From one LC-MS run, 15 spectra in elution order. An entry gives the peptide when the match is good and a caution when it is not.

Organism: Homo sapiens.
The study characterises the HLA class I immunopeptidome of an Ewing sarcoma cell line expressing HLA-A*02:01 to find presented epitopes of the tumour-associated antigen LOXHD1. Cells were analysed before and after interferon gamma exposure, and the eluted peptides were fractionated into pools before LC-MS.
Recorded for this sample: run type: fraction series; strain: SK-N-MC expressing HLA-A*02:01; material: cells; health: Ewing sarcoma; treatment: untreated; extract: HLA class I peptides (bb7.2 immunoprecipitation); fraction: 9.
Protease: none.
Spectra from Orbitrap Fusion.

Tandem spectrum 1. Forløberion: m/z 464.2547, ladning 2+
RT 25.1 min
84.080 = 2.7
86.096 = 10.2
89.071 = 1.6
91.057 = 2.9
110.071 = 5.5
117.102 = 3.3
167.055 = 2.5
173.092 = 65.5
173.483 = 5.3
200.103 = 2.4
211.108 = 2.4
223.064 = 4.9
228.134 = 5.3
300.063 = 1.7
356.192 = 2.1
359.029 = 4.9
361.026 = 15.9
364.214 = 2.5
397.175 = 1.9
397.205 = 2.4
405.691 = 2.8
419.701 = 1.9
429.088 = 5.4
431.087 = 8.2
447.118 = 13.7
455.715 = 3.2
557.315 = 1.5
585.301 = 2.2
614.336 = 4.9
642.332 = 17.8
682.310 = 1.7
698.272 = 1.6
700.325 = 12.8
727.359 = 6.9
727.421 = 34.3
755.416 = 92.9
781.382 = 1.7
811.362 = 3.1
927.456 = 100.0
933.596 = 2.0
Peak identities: no ion series assigned
Top candidate: unassigned

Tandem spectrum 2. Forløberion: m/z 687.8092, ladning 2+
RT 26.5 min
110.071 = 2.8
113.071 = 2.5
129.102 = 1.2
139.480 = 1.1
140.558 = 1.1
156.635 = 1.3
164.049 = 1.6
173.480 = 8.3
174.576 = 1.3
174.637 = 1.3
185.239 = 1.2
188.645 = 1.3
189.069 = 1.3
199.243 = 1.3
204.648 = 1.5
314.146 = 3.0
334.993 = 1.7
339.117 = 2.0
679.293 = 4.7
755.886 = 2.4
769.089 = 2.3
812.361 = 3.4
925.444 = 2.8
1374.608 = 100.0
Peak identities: [(110.071, "immonium H"), (189.069, "b2"), (314.146, "y3"), (679.293, "precursor-NH3^2+"), (812.361, "y8"), (925.444, "y9"), (1374.608, "precursor")]
Top candidate: GMSSSLNQQGAHSA
Assignment confidence: 90%
Monoisotopic mass: 1373.5994 Da
Precursor mass error: +3.2 ppm
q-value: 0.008

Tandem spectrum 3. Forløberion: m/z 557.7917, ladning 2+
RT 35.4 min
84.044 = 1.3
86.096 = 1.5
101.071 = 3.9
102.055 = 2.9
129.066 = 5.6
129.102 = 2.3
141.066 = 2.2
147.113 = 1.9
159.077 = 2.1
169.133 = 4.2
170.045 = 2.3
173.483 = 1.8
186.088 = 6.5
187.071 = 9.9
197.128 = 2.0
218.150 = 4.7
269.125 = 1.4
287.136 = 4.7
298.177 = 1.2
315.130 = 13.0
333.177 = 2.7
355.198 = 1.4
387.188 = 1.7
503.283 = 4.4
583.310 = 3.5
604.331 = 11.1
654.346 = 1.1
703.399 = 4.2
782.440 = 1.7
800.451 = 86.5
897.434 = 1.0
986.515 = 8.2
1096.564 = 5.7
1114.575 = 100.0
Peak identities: no ion series assigned
Top candidate: none found

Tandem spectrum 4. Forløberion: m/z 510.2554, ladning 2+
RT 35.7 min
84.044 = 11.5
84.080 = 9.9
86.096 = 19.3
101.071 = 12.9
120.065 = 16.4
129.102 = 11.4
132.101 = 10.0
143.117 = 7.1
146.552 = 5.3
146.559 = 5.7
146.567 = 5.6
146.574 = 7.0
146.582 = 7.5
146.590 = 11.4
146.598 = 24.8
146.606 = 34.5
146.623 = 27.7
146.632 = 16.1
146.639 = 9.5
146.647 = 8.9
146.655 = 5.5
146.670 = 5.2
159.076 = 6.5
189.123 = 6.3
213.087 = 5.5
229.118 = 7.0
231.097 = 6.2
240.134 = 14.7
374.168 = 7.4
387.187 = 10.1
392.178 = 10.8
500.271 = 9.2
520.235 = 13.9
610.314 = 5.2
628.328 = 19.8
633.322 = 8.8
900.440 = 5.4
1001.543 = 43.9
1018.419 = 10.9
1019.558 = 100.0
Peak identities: [(84.044, "immonium E-H2O"), (86.096, "immonium L/I"), (101.071, "immonium Q"), (120.065, "y1"), (159.076, "b2"), (231.097, "y2-NH3"), (240.134, "b3-H2O"), (374.168, "y4-H2O"), (387.187, "b4"), (392.178, "y4"), (500.271, "b5"), (520.235, "y5"), (610.314, "b6-H2O"), (628.328, "b6"), (633.322, "y6"), (900.440, "b9")]
Top candidate: GTVELQGSQT
Assignment confidence: 95%
Monoisotopic mass: 1018.4931 Da
Precursor mass error: +3.1 ppm
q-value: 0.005

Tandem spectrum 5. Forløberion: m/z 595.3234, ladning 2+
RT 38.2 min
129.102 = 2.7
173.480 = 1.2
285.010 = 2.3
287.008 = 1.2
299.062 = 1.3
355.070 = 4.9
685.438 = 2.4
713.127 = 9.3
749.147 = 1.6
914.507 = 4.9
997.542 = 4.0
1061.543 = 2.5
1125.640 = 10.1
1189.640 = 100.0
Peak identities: [(685.438, "y6"), (914.507, "y9"), (997.542, "y10-CH4SO"), (1061.543, "y10"), (1189.640, "precursor")]
Top candidate: KM(ox)GGDIANRVL
Assignment confidence: 90%
Monoisotopic mass: 1188.6285 Da
Precursor mass error: +3.2 ppm
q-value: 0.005

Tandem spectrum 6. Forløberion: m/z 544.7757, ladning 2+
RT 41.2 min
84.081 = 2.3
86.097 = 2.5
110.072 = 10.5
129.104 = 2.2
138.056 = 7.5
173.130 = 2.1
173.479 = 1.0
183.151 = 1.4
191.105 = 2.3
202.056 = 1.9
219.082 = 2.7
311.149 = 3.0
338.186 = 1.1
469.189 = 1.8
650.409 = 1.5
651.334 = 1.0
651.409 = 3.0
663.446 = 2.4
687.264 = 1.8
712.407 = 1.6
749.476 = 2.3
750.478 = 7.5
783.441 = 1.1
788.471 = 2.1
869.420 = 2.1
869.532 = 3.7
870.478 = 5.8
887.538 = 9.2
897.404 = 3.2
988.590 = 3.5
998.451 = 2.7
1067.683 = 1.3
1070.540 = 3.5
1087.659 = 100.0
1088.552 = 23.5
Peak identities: [(86.097, "immonium L/I"), (110.072, "immonium H"), (219.082, "b2"), (712.407, "y7"), (783.441, "y8"), (870.478, "y9")]
Top candidate: AM(ox)SAGTLLTAH
Assignment confidence: 40%
Other contenders: anything else, probability 60%

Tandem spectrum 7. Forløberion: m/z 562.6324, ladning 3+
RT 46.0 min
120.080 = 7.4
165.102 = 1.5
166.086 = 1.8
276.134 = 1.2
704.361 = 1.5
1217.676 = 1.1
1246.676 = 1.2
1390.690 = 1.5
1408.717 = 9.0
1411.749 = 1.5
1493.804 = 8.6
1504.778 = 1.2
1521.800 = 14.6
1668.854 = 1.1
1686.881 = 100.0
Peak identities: [(120.080, "immonium F"), (166.086, "y1"), (276.134, "b2"), (704.361, "b11^2+"), (1390.690, "b11-NH3"), (1521.800, "y12-NH3")]
Top candidate: FQQFRKSKENNIF
Assignment confidence: 90%
Monoisotopic mass: 1684.8685 Da
Precursor mass error: +4.0 ppm
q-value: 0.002

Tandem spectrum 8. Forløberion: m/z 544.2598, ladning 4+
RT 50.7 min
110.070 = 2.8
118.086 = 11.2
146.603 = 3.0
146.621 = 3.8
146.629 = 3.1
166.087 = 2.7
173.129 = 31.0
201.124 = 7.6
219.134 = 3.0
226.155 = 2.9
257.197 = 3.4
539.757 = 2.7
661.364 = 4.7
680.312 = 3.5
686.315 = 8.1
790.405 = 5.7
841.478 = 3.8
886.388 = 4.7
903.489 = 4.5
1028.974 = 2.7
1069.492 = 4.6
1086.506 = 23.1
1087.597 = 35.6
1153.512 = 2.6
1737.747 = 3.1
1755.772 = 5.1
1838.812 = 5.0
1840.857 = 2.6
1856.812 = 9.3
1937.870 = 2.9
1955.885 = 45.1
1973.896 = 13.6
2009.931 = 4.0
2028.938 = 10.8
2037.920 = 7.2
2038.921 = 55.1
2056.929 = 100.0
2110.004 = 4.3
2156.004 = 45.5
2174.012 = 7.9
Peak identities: [(110.070, "immonium H"), (118.086, "y1"), (173.129, "a2"), (201.124, "b2"), (219.134, "y2"), (226.155, "PK internal"), (539.757, "precursor-H2O^4+"), (686.315, "b18^3+"), (1028.974, "b18^2+"), (1840.857, "b16"), (1937.870, "b17-H2O"), (1955.885, "b17"), (1973.896, "y17"), (2028.938, "a18"), (2038.921, "b18-H2O"), (2056.929, "b18"), (2174.012, "precursor")]
Top candidate: SLNSVVHKEDDEPKMMDTV
Assignment confidence: 60%
Other contenders: anything else, probability 40%

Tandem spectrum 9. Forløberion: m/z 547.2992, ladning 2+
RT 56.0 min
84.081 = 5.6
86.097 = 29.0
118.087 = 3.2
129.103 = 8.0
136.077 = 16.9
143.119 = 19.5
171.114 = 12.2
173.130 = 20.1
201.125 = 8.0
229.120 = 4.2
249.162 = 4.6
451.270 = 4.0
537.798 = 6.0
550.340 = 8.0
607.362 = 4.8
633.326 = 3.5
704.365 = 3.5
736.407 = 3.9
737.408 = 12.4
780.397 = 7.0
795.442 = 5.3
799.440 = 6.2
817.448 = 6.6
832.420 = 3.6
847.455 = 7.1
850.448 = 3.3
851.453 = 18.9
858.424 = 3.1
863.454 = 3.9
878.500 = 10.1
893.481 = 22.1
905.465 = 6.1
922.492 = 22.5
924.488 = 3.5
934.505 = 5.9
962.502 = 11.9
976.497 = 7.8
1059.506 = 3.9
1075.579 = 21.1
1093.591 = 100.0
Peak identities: [(84.081, "immonium K-NH3"), (86.097, "immonium L/I"), (136.077, "immonium Y"), (173.130, "a2"), (201.125, "b2"), (780.397, "y6"), (799.440, "b7"), (893.481, "y7"), (934.505, "a8"), (962.502, "b8")]
Top candidate: SILEKNNYI
Assignment confidence: 85%
Other contenders: anything else, probability 15%
Monoisotopic mass: 1092.5815 Da
Precursor mass error: +2.1 ppm
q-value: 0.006
Another precursor seems to contribute: GLESTGIYRV [z=2] - y1 118.087, b2 171.114, y4 550.340, y5 607.362, y7 795.442, y8 924.488

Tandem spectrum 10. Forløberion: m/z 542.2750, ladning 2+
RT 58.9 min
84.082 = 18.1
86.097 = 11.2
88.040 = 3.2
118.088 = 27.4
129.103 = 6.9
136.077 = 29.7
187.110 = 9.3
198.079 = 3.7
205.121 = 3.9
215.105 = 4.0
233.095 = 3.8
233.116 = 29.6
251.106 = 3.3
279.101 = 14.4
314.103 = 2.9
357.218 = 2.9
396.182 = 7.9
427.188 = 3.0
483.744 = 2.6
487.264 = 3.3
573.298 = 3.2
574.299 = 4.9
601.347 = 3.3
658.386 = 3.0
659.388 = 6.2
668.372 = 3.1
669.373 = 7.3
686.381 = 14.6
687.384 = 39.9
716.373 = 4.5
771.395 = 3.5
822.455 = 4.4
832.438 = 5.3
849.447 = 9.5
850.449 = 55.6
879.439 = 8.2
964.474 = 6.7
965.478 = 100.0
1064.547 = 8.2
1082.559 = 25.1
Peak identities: [(84.082, "immonium K-NH3"), (86.097, "immonium L/I"), (88.040, "immonium D"), (118.088, "y1"), (136.077, "immonium Y"), (187.110, "y2-H2O"), (205.121, "y2"), (483.744, "b8^2+"), (601.347, "b5"), (716.373, "b6"), (879.439, "b7")]
Top candidate: KIMEVDYSV
Assignment confidence: 99%
Monoisotopic mass: 1082.5318 Da
Precursor mass error: +3.4 ppm
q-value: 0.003
Another precursor seems to contribute: KLDESIYDV [z=2] - y2 233.116, b3 357.218, y3 396.182, b5 573.298, b6 686.381, b7 849.447, b8 964.474

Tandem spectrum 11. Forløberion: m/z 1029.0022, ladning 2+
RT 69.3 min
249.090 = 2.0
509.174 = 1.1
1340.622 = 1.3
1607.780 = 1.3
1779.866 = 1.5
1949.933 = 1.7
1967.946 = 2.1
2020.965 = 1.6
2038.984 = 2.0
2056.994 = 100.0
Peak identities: [(249.090, "b2"), (509.174, "b4"), (1340.622, "b11"), (1607.780, "b14"), (1779.866, "b16"), (1949.933, "b18-H2O"), (1967.946, "b18"), (2056.994, "precursor")]
Top candidate: TM(ox)MEVFLQEKSPAVATSTA
Assignment confidence: 85%
Other contenders: TMM(ox)EVFLQEKSPAVATSTA, probability 5%
The fragments leave the site open.
Monoisotopic mass: 2055.9857 Da
Precursor mass error: +2.0 ppm
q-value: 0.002

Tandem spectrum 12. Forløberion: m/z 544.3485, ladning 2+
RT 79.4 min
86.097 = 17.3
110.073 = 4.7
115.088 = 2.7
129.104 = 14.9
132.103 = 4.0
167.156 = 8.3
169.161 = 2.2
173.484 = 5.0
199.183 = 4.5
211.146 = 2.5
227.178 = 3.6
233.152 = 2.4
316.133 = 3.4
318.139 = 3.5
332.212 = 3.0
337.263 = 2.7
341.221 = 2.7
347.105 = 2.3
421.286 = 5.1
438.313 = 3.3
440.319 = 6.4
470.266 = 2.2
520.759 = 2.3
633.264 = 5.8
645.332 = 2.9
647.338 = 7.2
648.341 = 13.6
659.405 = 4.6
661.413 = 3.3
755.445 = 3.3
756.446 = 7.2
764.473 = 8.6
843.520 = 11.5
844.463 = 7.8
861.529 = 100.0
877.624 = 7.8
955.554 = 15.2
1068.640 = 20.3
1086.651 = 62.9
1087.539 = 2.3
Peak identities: no ion series assigned
Top candidate: none found

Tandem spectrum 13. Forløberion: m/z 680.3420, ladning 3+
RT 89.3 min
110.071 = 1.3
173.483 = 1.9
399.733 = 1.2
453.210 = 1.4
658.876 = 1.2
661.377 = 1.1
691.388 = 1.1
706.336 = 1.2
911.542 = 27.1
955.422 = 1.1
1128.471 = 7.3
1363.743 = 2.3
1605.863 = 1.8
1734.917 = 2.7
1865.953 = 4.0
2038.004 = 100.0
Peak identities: [(110.071, "immonium H"), (453.210, "HSLD internal"), (911.542, "y7"), (1128.471, "b9"), (1363.743, "y11"), (1605.863, "y13"), (1734.917, "y14"), (1865.953, "y15")]
Top candidate: (ac)-MMEELHSLDPRRQELL
Assignment confidence: 90%
Monoisotopic mass: 2037.9976 Da
Precursor mass error: +3.2 ppm
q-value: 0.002

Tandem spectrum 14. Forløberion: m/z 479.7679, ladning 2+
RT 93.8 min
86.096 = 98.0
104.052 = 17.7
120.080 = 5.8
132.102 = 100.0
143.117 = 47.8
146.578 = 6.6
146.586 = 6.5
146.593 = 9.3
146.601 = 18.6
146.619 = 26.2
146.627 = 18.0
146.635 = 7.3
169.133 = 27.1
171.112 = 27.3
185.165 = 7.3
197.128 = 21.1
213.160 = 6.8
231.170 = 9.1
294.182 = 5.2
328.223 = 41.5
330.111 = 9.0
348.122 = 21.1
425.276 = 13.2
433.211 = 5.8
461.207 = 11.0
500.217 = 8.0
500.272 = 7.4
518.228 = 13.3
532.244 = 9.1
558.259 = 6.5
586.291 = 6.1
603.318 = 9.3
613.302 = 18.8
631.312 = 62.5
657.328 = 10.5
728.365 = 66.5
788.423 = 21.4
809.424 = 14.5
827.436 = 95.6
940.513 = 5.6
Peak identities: [(86.096, "immonium L/I"), (104.052, "immonium M"), (132.102, "y1"), (143.117, "a2"), (169.133, "PV-CO internal"), (171.112, "b2"), (197.128, "PV internal"), (213.160, "y2-H2O"), (231.170, "y2"), (328.223, "y3"), (330.111, "MTD-H2O internal"), (348.122, "MTD internal"), (461.207, "MTDL internal"), (500.217, "b5-H2O"), (518.228, "b5"), (603.318, "a6"), (613.302, "b6-H2O"), (631.312, "b6"), (728.365, "b7"), (788.423, "y7"), (809.424, "b8-H2O"), (827.436, "b8")]
Top candidate: AVMTDLPVI
Assignment confidence: 99%
Monoisotopic mass: 957.5205 Da
Precursor mass error: +0.8 ppm
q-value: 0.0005

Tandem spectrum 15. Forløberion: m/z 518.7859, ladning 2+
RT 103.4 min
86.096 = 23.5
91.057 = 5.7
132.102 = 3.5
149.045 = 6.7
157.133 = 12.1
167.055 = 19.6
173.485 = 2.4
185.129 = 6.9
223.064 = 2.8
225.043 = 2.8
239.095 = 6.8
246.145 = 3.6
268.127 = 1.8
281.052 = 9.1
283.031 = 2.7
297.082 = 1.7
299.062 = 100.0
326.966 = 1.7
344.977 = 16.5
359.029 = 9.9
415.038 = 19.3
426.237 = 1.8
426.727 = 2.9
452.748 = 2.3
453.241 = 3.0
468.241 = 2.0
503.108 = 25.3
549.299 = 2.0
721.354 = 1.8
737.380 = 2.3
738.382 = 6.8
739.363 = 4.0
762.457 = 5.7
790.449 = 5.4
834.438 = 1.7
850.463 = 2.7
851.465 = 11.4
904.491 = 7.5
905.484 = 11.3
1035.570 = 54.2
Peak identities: no ion series assigned
Top candidate: not identified